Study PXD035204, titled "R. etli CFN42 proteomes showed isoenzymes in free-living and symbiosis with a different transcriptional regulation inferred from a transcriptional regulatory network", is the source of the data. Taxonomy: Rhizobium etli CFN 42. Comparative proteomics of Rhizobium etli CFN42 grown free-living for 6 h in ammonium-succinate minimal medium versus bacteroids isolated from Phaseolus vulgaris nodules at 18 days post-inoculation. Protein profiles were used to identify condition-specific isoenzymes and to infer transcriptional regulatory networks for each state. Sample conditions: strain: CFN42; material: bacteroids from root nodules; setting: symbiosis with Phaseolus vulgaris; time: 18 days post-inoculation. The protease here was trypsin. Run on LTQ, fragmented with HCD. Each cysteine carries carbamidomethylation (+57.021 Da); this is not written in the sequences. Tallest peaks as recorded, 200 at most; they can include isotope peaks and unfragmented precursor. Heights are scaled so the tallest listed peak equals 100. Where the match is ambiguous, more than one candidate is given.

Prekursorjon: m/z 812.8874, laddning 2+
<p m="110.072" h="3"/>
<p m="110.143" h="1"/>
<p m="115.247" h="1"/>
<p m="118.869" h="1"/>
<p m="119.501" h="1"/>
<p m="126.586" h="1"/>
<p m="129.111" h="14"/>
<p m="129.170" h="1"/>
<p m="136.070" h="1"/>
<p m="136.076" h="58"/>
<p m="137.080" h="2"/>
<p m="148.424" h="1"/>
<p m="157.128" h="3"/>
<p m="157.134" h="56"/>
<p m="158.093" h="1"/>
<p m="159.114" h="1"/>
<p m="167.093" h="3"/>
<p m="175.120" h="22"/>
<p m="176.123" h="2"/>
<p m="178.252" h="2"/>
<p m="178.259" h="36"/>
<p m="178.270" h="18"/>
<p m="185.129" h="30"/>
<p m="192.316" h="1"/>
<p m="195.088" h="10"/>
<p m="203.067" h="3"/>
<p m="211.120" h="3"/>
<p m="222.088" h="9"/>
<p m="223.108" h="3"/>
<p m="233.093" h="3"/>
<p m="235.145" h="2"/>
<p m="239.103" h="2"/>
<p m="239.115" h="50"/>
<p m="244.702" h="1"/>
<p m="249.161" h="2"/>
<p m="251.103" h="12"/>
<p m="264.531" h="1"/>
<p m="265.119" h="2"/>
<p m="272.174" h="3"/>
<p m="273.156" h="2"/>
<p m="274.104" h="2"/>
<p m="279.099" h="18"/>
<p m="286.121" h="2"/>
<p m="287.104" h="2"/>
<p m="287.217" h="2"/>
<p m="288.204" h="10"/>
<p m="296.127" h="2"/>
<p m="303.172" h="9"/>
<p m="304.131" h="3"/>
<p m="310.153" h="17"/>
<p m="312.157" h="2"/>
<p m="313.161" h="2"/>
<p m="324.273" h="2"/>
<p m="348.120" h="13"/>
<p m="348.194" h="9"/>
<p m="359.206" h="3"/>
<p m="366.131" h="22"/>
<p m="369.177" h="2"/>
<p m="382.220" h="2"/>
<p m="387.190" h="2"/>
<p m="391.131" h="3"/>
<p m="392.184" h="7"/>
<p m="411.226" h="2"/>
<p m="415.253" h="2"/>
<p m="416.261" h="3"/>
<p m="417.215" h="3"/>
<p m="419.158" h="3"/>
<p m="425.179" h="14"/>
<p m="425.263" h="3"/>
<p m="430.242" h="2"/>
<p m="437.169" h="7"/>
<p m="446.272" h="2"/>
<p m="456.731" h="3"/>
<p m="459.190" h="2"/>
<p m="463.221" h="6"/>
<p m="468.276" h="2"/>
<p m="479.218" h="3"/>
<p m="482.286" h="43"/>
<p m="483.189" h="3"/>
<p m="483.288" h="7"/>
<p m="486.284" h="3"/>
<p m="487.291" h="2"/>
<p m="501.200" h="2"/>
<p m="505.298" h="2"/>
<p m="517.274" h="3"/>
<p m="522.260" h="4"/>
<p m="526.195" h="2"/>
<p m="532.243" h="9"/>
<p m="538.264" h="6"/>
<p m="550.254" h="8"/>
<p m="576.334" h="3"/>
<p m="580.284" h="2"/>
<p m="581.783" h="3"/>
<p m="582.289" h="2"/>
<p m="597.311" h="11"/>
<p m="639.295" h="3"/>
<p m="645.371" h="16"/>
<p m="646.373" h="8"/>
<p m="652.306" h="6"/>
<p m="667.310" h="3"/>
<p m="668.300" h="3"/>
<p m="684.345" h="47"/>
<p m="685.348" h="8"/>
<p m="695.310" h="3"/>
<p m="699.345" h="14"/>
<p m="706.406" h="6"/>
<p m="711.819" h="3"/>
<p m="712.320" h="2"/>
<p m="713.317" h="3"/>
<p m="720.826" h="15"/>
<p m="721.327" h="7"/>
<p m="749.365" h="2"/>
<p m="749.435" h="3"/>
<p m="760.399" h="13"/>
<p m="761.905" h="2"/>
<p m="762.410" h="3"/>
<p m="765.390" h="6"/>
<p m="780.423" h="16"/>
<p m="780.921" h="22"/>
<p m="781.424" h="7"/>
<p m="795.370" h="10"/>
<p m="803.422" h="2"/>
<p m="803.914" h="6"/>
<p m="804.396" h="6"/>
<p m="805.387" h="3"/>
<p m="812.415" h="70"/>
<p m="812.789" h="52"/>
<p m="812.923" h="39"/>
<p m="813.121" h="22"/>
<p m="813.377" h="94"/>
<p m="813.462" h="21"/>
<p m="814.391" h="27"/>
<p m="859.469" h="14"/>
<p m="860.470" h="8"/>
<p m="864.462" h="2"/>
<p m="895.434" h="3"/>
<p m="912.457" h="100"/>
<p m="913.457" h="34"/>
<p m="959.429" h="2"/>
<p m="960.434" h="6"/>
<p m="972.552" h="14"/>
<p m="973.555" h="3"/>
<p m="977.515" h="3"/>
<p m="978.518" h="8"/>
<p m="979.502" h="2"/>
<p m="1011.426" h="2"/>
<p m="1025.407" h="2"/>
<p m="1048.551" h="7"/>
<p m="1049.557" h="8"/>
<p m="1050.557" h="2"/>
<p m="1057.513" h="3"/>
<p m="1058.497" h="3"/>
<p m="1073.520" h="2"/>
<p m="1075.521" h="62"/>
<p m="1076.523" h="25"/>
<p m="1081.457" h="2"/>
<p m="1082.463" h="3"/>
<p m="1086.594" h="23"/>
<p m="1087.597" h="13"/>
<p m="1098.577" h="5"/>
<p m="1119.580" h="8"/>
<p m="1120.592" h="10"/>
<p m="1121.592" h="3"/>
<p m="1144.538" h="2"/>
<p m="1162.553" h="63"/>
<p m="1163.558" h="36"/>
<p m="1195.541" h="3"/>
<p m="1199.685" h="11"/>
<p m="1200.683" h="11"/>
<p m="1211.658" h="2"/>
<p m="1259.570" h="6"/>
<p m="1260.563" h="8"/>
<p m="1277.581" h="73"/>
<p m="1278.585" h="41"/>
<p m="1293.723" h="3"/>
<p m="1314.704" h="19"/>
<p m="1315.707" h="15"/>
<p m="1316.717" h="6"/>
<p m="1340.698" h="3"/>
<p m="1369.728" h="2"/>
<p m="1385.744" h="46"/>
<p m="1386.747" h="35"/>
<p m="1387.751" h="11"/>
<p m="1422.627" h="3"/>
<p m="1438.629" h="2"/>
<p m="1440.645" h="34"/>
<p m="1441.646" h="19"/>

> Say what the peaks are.
  912.457 y8
  1277.581 y11
  1162.553 y10
  1075.521 y9
  136.076 immonium Y
  157.134 a2
  684.345 y6
  482.286 y4
  1278.585 y11 13C
  1163.558 y10 13C
  913.457 y8 13C
  1440.645 y12
  185.129 b2
  1076.523 y9 13C
  175.120 y1
  366.131 internal YDS
  1441.646 y12 13C
  279.099 internal YD
  720.826 y12++
  348.120 internal YDS-H2O
  251.103 internal SY
  597.311 y5
  795.370 y7-H2O
  288.204 y2
  195.088 internal GH
  348.194 b3
  532.243 b5-H2O
  1260.563 y11-NH3
  550.254 b5
  685.348 y6 13C
  483.288 y4 13C
  721.327 y12++ 13C
  392.184 internal LYD
  463.221 b4
  538.264 y9++
  1259.570 y11-H2O
  522.260 a5
  713.317 b6
  110.072 immonium H
  203.067 internal DS
  581.783 y10++
  711.819 y12-H2O++
  695.310 b6-H2O
  479.218 internal LYDS
  456.731 y8++
  425.263 y3
  223.108 internal SY-CO
  895.434 y8-NH3
  167.093 internal GH-CO
  233.093 internal SY-H2O
  1057.513 y9-H2O
  1422.627 y12-H2O
  1058.497 y9-NH3
  639.295 y11++
  137.080 immonium Y 13C
  580.284 y5-NH3
  1144.538 y10-H2O
  582.289 y10++ 13C
  176.123 y1 13C
  712.320 y12-H2O++ 13C
  158.093 y1-NH3

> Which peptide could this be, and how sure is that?
ALYDSYVESDGHIR [confident, 99%]
Probably mixed in: THADLNLVDQAATVR, 2+, precursor 812.43. Ions: b2 239.115, b3 310.153, b4 425.179, y4 446.272, y6 645.371, b6 652.306, y7 760.399, b7 765.390, y8 859.469, b8 864.462, y9 972.552, y10 1086.594, y11 1199.685, y12 1314.704, y13 1385.744